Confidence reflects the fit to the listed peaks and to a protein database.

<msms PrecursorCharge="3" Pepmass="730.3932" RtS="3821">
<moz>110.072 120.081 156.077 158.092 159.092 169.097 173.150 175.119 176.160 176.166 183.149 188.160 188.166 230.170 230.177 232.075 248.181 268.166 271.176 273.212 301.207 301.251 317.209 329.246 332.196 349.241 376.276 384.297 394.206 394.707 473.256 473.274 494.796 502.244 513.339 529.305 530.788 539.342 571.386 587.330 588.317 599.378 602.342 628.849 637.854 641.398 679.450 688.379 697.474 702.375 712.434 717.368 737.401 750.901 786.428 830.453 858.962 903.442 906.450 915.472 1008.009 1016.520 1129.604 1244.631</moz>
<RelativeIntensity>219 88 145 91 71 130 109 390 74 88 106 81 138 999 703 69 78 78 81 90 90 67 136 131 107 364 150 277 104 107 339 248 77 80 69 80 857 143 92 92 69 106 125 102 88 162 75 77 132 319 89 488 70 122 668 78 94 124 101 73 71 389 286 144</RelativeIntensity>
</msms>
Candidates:
  (tmt)-AGDK(tmt)DDITEPAVC(cam)ALR [very strong, 99%]
PTMs: a TMT 6/10/11-plex tag on the N-terminus, a TMT 6/10/11-plex tag on K4 and carbamidomethylation on C13
Formula: C87[13C]8H159N23[15N]2O31S
Monoisotopic mass: 2188.1564 Da
Precursor mass error: +0.6 ppm
Bond coverage: 9 of 15
From protein: Junction plakoglobin (JUP, P14923)
Protein positions: 445-460
Protein's organism: Homo sapiens
Neutral mass: 2188.158 Da
Ion assignments:
158.09 y1-NH3
169.10 int PA
175.12 y1
230.17 tag ion
232.08 int C(cam)A
268.17 int PAV
271.18 y2-NH3
273.21 a1
301.21 b1
473.26 b3
473.27 b5^2+
502.24 y4-NH3
530.79 b6^2+
587.33 b7^2+
588.32 int DK(tmt)D
628.85 b8-H2O^2+
637.85 b8^2+
702.38 b9^2+
750.90 b10^2+
786.43 y7
858.96 y13^2+
915.47 y8
1016.52 y9
1129.60 y10
1244.63 y11

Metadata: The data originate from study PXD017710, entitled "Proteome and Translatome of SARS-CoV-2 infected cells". This sample is of Homo sapiens origin. The sample: run type: fraction series; material: cells; fraction: 4. The protease here was trypsin. Instrument: Q Exactive HF, HCD.